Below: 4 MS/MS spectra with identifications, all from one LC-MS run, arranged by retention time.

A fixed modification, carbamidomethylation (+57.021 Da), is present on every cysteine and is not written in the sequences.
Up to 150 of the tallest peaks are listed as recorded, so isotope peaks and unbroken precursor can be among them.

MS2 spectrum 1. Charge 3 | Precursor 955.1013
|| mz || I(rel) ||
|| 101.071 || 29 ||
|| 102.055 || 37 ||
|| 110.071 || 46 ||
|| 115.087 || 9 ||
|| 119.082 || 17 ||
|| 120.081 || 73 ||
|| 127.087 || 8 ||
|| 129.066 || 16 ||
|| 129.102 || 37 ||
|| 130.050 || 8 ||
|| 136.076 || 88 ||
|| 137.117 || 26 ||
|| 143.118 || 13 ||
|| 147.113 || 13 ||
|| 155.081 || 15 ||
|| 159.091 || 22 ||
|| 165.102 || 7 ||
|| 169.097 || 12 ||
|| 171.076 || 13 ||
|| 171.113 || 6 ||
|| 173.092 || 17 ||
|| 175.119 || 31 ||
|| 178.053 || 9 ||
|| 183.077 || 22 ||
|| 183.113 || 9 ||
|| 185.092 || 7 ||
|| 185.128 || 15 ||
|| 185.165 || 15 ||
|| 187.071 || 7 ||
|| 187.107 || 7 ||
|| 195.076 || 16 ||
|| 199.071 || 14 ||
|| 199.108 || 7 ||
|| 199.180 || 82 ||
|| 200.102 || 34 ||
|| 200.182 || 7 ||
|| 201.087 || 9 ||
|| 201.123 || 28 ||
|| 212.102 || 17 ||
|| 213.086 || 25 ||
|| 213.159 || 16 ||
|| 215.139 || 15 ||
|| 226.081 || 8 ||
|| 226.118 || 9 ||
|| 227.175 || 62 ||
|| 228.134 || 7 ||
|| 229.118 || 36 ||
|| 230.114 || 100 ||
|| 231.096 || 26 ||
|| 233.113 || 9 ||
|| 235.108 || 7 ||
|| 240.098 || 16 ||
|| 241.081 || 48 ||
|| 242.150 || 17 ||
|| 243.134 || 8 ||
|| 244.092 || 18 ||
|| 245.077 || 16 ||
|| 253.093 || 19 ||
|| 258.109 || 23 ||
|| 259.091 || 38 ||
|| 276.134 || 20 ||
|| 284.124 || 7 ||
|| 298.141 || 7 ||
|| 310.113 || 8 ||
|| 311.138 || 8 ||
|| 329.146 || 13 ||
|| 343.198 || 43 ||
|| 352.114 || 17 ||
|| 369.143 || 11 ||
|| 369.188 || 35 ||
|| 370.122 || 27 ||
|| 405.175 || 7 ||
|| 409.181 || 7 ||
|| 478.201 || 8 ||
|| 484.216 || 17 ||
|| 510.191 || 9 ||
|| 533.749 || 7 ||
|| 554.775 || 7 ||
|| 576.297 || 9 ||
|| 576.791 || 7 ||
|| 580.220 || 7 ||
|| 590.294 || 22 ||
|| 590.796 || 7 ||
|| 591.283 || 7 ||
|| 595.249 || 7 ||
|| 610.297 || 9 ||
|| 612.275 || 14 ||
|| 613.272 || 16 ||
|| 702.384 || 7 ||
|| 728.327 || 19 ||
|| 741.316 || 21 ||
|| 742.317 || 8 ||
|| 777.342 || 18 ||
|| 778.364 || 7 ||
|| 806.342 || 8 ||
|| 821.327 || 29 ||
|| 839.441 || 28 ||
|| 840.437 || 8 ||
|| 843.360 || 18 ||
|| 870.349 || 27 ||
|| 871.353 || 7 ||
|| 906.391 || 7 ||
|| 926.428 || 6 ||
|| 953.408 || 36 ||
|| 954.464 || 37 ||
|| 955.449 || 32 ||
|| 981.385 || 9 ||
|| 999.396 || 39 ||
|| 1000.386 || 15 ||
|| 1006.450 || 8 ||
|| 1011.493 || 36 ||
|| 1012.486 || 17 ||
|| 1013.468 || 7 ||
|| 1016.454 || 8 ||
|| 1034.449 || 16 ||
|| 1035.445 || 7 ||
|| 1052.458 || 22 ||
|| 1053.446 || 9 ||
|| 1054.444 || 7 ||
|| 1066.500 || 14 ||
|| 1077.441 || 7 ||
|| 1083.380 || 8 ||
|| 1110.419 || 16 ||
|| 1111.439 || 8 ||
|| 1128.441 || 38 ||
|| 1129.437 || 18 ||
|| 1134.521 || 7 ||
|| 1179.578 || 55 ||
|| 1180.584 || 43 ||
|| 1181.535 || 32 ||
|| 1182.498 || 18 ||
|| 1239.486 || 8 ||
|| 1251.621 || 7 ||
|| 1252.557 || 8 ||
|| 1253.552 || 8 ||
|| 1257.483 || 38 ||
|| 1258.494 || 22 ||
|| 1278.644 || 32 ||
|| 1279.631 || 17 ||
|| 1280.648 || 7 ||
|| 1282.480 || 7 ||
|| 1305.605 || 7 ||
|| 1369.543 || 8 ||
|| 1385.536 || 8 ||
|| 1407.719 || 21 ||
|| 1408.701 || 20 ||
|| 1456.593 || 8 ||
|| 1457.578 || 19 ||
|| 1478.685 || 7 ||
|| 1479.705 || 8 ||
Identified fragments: 369.188 -> y4, 484.216 -> y5 +D, 612.275 -> y6 +Q, 741.316 -> y7 +E, 870.349 -> y8 +E, 999.396 -> y9 +E, 1128.441 -> y10 +E, 1257.483 -> y11 +E, 1385.536 -> y12 +Q, 1456.593 -> y13 +A, 227.175 -> b2 +LL, 702.384 -> b6, 839.441 -> b7 +H, 1011.493 -> b9 +N[Deamidated]G, 554.775 -> b10++ +P, 1179.578 -> b11 +A, 590.294 -> b11++, 1278.644 -> b12 +V, 595.249 -> y6-NH3, 981.385 -> y9-H2O, 1110.419 -> y10-H2O, 1239.486 -> y11-H2O, 1181.535 -> b21-H2O++, 199.180 -> a2, 226.118 -> internal GPA, 310.113 -> internal HN[Deamidated]G, 329.146 -> internal QEA, 405.175 -> internal FQE, 409.181 -> internal DHGV, 510.191 -> internal EQDH, 101.071 -> imm Q, 102.055 -> imm E, 110.071 -> imm H, 120.081 -> imm F, 200.182 -> a2 iso1, 590.796 -> b11++ iso1, 742.317 -> y7 iso1, 840.437 -> b7 iso1, 871.353 -> y8 iso1, 1129.437 -> y10 iso1, 1180.584 -> b11 iso1, 1258.494 -> y11 iso1
Likeliest peptide: LLFQEAHN[Deamidated]GPAVEAQEEEEEQDHGVG
Conf.: 98%
Chemical formula: C121H179N33O48; Matched intensity: 36%

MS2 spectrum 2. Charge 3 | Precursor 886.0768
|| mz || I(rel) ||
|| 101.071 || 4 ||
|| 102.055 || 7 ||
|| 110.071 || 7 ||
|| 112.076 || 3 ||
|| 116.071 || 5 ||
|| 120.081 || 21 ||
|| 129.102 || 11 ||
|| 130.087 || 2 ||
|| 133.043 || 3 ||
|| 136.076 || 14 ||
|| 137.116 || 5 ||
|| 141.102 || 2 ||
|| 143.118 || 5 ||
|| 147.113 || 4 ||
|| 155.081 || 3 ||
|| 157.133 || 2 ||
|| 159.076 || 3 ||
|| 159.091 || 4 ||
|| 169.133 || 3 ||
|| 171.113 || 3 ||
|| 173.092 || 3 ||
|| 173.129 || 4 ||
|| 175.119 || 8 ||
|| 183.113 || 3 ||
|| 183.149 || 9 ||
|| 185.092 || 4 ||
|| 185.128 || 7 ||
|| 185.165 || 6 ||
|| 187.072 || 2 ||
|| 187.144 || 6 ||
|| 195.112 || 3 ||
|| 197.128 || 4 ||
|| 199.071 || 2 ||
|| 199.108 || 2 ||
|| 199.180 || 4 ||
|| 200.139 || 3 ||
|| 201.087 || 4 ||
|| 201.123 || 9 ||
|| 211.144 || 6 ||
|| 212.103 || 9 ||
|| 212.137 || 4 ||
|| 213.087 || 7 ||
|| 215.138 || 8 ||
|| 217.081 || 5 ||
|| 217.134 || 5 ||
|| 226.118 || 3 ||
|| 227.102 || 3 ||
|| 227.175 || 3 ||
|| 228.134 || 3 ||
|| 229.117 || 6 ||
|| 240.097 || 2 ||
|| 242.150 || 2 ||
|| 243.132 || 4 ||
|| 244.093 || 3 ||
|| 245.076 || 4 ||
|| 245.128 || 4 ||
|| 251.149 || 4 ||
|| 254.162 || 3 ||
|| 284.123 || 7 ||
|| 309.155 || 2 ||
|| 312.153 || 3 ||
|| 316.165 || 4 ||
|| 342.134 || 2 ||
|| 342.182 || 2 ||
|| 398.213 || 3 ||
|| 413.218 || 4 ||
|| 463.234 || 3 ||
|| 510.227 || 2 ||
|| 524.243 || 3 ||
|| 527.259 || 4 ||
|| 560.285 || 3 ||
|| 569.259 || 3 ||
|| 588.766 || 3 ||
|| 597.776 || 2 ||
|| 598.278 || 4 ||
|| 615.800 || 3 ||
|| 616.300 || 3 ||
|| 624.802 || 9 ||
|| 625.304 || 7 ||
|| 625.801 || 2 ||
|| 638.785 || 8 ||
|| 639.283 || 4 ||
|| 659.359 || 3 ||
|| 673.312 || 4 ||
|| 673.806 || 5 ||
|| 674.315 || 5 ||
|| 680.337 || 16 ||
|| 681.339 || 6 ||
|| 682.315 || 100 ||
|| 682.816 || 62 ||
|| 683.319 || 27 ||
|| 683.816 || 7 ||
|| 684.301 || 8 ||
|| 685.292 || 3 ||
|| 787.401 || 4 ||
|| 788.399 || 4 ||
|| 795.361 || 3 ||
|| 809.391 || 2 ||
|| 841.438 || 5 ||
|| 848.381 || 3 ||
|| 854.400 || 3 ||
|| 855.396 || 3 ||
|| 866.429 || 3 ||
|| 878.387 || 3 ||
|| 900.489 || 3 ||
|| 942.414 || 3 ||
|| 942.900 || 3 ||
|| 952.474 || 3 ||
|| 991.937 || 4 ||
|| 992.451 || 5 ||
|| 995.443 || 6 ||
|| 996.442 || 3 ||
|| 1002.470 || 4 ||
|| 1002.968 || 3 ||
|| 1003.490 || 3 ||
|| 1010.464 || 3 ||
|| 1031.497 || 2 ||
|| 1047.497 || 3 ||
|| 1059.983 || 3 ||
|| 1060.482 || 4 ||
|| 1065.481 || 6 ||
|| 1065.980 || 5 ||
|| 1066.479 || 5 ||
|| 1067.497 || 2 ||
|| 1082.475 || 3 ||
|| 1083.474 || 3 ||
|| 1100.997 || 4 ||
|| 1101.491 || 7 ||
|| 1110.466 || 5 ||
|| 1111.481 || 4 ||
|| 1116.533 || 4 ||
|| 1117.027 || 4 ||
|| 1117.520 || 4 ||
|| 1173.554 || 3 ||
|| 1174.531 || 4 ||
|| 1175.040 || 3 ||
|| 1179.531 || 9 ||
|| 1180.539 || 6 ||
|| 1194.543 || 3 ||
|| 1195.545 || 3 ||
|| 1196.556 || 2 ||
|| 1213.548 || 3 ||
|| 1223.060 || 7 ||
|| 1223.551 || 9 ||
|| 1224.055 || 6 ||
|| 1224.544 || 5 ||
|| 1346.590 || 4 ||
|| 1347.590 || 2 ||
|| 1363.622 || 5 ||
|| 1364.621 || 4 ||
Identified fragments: 510.227 -> y4, 680.337 -> y6 +AV, 795.361 -> y7 +D, 995.443 -> y9 +AE, 1110.466 -> y10 +D, 1363.622 -> y12 +PR, 682.315 -> y12++, 942.414 -> y16++, 991.937 -> y17++ +V, 1065.481 -> y18++ +F, 1100.997 -> y19++ +A, 1174.531 -> y20++ +F, 1223.060 -> y21++ +P, 212.103 -> b3 +GGP, 309.155 -> b4 +P, 527.259 -> b6 +FA, 1346.590 -> y12-NH3, 673.312 -> y12-H2O++, 673.806 -> y12-NH3++, 1031.497 -> b10-H2O, 316.165 -> internal PFA, 342.182 -> internal PPF, 413.218 -> internal PPFA, 463.234 -> internal PFAF, 560.285 -> internal PPFAF, 659.359 -> internal PPFAFV, 102.055 -> imm E, 120.081 -> imm F, 136.076 -> imm Y, 681.339 -> y6 iso1, 682.816 -> y12++ iso1, 683.319 -> y12++ iso2, 683.816 -> y12++ iso3, 996.442 -> y9 iso1, 1065.980 -> y18++ iso1, 1066.479 -> y18++ iso2, 1101.491 -> y19++ iso1, 1175.040 -> y20++ iso1, 1347.590 -> y12-NH3 iso1, 1364.621 -> y12 iso1
Likeliest peptide: GGPPFAFVEFEDPRDAEDAVYGRD
Conf.: 90%
Chemical formula: C119H166N30O40; Matched intensity: 46%

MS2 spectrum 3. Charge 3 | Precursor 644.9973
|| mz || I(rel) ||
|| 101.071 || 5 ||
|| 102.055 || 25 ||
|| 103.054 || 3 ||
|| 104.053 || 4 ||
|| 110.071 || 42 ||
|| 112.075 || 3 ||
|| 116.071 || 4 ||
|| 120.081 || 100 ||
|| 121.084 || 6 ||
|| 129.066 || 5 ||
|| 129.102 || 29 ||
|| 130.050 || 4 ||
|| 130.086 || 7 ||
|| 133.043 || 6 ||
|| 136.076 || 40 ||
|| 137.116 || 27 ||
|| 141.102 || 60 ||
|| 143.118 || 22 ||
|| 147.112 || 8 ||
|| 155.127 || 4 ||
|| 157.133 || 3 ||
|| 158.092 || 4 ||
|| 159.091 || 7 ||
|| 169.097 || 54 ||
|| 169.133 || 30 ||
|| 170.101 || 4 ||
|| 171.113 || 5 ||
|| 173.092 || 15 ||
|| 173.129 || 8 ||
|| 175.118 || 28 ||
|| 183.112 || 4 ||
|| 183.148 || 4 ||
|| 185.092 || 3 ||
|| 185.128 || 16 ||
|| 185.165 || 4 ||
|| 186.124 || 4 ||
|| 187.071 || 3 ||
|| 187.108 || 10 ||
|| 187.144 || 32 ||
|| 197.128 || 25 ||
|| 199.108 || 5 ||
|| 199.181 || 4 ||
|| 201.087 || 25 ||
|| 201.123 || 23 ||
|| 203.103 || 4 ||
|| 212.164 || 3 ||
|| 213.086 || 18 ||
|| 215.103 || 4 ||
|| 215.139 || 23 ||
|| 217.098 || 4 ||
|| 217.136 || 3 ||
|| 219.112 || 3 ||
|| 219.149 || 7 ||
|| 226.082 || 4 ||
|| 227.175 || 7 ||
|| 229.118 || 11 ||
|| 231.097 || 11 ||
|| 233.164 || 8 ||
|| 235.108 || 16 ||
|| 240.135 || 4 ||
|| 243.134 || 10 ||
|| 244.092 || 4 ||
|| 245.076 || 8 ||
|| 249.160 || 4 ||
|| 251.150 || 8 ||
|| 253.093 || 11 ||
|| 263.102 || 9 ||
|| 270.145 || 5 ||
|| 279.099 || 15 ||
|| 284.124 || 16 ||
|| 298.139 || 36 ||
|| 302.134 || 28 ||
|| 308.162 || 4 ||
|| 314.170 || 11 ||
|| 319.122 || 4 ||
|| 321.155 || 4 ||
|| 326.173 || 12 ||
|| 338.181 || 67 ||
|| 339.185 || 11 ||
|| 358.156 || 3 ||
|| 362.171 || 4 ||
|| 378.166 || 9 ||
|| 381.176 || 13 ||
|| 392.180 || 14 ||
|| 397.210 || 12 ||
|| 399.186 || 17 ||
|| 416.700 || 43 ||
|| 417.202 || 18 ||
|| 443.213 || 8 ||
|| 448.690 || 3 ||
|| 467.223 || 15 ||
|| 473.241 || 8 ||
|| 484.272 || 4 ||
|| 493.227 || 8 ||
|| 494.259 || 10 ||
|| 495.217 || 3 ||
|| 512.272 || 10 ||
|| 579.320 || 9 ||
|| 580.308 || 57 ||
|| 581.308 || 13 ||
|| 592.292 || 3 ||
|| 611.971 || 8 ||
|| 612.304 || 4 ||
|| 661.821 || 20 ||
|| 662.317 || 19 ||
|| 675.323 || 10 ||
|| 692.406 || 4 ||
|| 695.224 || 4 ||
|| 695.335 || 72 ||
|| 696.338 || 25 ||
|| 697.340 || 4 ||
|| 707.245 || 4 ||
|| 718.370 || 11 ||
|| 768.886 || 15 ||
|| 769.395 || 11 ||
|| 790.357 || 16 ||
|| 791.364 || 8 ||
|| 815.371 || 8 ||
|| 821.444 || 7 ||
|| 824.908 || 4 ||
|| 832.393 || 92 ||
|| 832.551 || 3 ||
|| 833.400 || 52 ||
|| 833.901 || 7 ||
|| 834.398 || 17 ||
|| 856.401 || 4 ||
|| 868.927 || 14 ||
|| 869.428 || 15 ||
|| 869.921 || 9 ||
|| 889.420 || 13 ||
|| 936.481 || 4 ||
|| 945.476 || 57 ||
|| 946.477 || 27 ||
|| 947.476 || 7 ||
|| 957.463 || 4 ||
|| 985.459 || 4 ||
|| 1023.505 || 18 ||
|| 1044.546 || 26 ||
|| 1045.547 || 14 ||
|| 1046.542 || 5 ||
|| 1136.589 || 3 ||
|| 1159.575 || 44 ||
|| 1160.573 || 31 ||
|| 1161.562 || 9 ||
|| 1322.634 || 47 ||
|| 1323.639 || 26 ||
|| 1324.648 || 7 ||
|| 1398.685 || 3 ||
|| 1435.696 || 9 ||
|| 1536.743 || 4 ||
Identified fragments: 175.118 -> y1 +R, 338.181 -> y2 +Y, 467.223 -> y3 +E, 580.308 -> y4 +I, 695.335 -> y5 +D, 832.393 -> y6 +H, 416.700 -> y6++, 945.476 -> y7 +L, 473.241 -> y7++, 1044.546 -> y8 +V, 1159.575 -> y9 +D, 1322.634 -> y10 +Y, 661.821 -> y10++, 768.886 -> y12++ +TL, 868.927 -> y14++ +AE, 611.971 -> y15+++ +P, 197.128 -> b2 +VP, 397.210 -> b4 +AE, 889.420 -> b8, 158.092 -> y1-NH3, 321.155 -> y2-NH3, 815.371 -> y6-NH3, 169.133 -> a2, 141.102 -> internal PA-CO, 169.097 -> internal PA, 173.092 -> internal AE-CO, 187.108 -> internal DV-CO, 187.144 -> internal TL-CO, 201.087 -> internal AE, 201.123 -> internal DI-CO, 203.103 -> internal ET-CO, 213.086 -> internal ET-H2O, 215.103 -> internal DV, 215.139 -> internal TL, 229.118 -> internal DI, 231.097 -> internal ET, 243.134 -> internal IE, 251.150 -> internal LH, 253.093 -> internal HD, 279.099 -> internal YD, 284.124 -> internal AET-H2O, 298.139 -> internal PAE, 302.134 -> internal AET, 378.166 -> internal YDV, 392.180 -> internal LYD, 399.186 -> internal PAET, 493.227 -> internal TLYD, 495.217 -> internal HDIE, 512.272 -> internal PAETL, 102.055 -> imm E, 110.071 -> imm H, 136.076 -> imm Y, 170.101 -> internal PA iso1, 339.185 -> y2 iso1, 417.202 -> y6++ iso1, 581.308 -> y4 iso1, 612.304 -> y15+++ iso1, 662.317 -> y10++ iso1, 696.338 -> y5 iso1, 697.340 -> y5 iso2, 833.400 -> y6 iso1, 834.398 -> y6 iso2, 869.428 -> y14++ iso1, 946.477 -> y7 iso1, 947.476 -> y7 iso2, 1045.547 -> y8 iso1, 1046.542 -> y8 iso2, 1160.573 -> y9 iso1, 1323.639 -> y10 iso1, 1324.648 -> y10 iso2
Likeliest peptide: VPAETLYDVLHDIEYR
Conf.: 99%
Chemical formula: C88H133N21O28; Matched intensity: 71%

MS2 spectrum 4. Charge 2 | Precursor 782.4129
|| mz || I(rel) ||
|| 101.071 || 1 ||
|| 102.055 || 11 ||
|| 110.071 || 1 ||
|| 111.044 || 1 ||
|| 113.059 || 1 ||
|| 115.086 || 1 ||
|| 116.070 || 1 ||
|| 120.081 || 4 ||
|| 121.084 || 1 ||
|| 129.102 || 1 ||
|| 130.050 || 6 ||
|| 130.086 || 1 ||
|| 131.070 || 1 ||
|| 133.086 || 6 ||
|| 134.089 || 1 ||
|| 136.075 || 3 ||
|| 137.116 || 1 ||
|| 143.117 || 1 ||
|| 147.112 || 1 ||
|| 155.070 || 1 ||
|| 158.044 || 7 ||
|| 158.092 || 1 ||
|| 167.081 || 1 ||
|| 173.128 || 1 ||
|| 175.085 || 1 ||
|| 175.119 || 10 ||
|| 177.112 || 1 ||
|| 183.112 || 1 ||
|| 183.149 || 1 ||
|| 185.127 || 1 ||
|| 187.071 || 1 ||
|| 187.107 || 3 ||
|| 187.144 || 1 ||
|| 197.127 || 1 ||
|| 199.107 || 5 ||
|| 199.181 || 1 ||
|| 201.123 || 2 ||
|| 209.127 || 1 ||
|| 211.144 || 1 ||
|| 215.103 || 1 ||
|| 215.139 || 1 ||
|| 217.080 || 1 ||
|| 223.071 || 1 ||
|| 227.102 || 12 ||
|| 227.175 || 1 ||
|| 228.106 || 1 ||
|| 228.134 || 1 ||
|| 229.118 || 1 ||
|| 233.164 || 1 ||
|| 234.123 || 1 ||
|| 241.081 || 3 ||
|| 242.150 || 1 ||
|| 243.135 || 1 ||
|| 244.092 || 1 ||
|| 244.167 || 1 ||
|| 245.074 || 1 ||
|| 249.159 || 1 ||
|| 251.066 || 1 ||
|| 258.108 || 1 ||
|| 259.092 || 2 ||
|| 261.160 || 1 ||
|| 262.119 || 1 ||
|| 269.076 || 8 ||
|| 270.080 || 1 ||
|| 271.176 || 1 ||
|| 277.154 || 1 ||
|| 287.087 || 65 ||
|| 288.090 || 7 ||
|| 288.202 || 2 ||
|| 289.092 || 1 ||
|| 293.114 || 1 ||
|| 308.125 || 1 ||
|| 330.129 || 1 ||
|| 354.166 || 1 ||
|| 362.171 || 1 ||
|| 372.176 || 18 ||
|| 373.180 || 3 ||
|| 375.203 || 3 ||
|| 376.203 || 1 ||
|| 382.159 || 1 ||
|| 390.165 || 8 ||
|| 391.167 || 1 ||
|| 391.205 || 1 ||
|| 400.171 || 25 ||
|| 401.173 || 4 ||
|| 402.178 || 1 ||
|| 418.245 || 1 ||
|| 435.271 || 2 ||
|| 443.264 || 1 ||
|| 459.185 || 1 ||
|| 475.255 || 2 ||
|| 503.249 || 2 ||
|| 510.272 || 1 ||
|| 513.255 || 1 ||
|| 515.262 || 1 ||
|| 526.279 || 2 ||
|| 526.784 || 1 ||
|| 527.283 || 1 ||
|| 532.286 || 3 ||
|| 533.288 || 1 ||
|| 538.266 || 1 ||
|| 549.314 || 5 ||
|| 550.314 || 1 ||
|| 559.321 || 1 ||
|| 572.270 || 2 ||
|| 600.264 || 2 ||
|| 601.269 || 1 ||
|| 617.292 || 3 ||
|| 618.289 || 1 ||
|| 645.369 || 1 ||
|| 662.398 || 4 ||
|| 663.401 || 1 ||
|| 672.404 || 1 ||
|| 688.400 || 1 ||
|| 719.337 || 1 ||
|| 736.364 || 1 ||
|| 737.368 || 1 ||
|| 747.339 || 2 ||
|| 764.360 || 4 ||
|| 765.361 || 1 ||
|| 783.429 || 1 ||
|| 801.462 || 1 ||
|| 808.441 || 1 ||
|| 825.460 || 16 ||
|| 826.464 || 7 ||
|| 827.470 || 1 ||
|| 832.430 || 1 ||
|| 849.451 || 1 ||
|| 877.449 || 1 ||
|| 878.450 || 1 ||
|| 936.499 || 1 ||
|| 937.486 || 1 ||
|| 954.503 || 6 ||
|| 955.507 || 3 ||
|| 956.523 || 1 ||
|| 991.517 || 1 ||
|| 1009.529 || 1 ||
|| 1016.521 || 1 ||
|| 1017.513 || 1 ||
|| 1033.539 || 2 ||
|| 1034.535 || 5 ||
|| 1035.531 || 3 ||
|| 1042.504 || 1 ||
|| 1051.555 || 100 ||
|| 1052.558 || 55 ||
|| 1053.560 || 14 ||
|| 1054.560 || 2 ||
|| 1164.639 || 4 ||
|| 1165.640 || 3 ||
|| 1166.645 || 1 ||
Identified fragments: 175.119 -> y1 +R, 288.202 -> y2 +I, 435.271 -> y3 +F, 549.314 -> y4 +N, 662.398 -> y5 +L, 825.460 -> y6 +Y, 954.503 -> y7 +E, 1051.555 -> y8 +P, 526.279 -> y8++, 1164.639 -> y9 +I, 158.044 -> b1 +[Acetyl]-D, 287.087 -> b2 +E, 400.171 -> b3 +L, 513.255 -> b4 +I, 158.092 -> y1-NH3, 271.176 -> y2-NH3, 418.245 -> y3-NH3, 532.286 -> y4-NH3, 645.369 -> y5-NH3, 808.441 -> y6-NH3, 936.499 -> y7-H2O, 1033.539 -> y8-H2O, 1034.535 -> y8-NH3, 269.076 -> b2-H2O, 382.159 -> b3-H2O, 130.050 -> a1, 259.092 -> a2, 372.176 -> a3, 183.149 -> internal IP-CO, 199.107 -> internal PE-CO, 199.181 -> internal LI-CO, 211.144 -> internal IP, 215.139 -> internal EL-CO, 227.102 -> internal PE, 227.175 -> internal LI, 228.134 -> internal LN, 233.164 -> internal FI-CO, 234.123 -> internal NF-CO, 243.135 -> internal EL, 249.159 -> internal YL-CO, 261.160 -> internal FI, 262.119 -> internal NF, 277.154 -> internal YL, 293.114 -> internal EY, 375.203 -> internal LNF, 390.165 -> internal PEY, 503.249 -> internal IPEY, 538.266 -> internal YLNF, 617.292 -> internal PEYLN, 764.360 -> internal PEYLNF, 102.055 -> imm E, 120.081 -> imm F, 136.075 -> imm Y, 121.084 -> imm F iso1, 228.106 -> internal PE iso1, 270.080 -> b2-H2O iso1, 288.090 -> b2 iso1, 289.092 -> b2 iso2, 373.180 -> a3 iso1, 376.203 -> internal LNF iso1, 391.167 -> internal PEY iso1, 401.173 -> b3 iso1, 402.178 -> b3 iso2, 526.784 -> y8++ iso1, 527.283 -> y8++ iso2, 533.288 -> y4-NH3 iso1, 550.314 -> y4 iso1, 618.289 -> internal PEYLN iso1, 663.401 -> y5 iso1, 765.361 -> internal PEYLNF iso1, 826.464 -> y6 iso1, 827.470 -> y6 iso2, 955.507 -> y7 iso1, 1035.531 -> y8-NH3 iso1, 1052.558 -> y8 iso1, 1053.560 -> y8 iso2, 1054.560 -> y8 iso3, 1165.640 -> y9 iso1, 1166.645 -> y9 iso2
Likeliest peptide: [Acetyl]-DELIPEYLNFIR
Conf.: 99%
Chemical formula: C73H110N16O22; Matched intensity: 88%

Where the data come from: The biological material was derived from Homo sapiens. Fragmentation technique: HCD.